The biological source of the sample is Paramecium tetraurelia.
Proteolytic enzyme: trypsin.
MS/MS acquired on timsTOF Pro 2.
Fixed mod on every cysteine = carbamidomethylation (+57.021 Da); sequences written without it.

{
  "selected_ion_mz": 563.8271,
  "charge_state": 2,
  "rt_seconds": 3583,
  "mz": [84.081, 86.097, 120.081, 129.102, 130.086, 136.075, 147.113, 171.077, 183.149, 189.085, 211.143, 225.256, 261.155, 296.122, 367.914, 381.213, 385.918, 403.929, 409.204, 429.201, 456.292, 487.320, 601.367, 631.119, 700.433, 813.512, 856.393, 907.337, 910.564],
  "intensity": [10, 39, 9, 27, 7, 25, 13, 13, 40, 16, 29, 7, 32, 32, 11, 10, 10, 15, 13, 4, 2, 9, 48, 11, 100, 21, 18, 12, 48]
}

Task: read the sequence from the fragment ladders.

For the precursor at m/z 563.8271 in charge state 2+, the neutral mass is 1125.640 Da.

The y series is read from the C-terminus and starts from water plus a proton (19.018):
y1 147.113: +128.095 = K
y2 261.155: +114.042 = N
y4 487.320: +226.165 = maybe L/I + L/I
y5 601.367: +114.047 = N
y6 700.433: +99.066 = V
y7 813.512: +113.079 = L/I
y8 910.564: +97.052 = P
Mass difference, last y ion to MH+: 216.08 = a gap, perhaps D + T, or E + S

These singly charged ions give only part of the sequence: (216.08 Da)PLVN(226.165 Da)NK. Leu and Ile weigh the same, so both are written L.

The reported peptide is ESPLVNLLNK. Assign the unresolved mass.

ES weighs 216.075, for the gap of 216.08.
LL weighs 226.168, for the gap of 226.165.
The whole peptide comes to 1125.639 Da, against 1125.640 measured.

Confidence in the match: 0.99
Peak annotations:
700.433 y6
910.564 y8
601.367 y5
183.149 int. PL-CO
86.097 Imm-L/I
296.122 b3-H2O
261.155 y2
211.143 int. PL
129.102 y1-H2O
813.512 y7
189.085 a2
147.113 y1
409.204 b4-H2O
84.081 Imm-K-NH3
487.320 y4
130.086 y1-NH3